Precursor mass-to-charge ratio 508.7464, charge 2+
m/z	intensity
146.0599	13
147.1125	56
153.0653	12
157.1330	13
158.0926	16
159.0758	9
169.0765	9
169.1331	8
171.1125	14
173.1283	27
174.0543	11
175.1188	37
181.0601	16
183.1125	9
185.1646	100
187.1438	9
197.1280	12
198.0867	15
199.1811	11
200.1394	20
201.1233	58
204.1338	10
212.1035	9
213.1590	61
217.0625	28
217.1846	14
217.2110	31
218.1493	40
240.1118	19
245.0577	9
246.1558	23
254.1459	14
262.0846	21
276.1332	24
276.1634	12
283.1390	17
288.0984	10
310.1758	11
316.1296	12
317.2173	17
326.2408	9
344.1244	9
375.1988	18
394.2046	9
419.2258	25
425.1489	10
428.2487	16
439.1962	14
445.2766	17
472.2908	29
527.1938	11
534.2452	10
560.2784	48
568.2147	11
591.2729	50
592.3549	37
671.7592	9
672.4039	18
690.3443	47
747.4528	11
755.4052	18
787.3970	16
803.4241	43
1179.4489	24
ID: M[Oxidation]NYFQVAK
Probability: 0.99
Modifications: oxidation on M1
Theoretical neutral mass: 1015.4797 Da
Precursor error: -1.4 ppm
Intensity explained: 24%
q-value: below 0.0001
Source protein: Ubiquitin carboxyl-terminal hydrolase 7 (USP7, Q93009)
Location: 817-824
Order taken from the database: M1-N2
Ion assignments: y1 = 147.1125 | y2 = 218.1493 | y3 = 317.2173 | y4 = 445.2766 | y6 = 755.4052 | b2 = 262.0846 | b3 = 425.1489 | y2-H2O = 200.1394 | y2-NH3 = 201.1233 | y4-NH3 = 428.2487 | b2-CH4SO = 198.0867 | b2-NH3 = 245.0577 | internal FQV = 375.1988 | internal YFQ = 439.1962

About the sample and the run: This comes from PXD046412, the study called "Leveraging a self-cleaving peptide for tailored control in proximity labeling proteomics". Sample source (organism): Homo sapiens. Conditions of this sample: material: cells; extract: streptavidin pull-down of biotinylated proteins. Enzyme: trypsin. For these measurements the instrument was Q Exactive HF. The peak lists were processed by MaxQuant, which moves fragments of known charge to their 1+ m/z.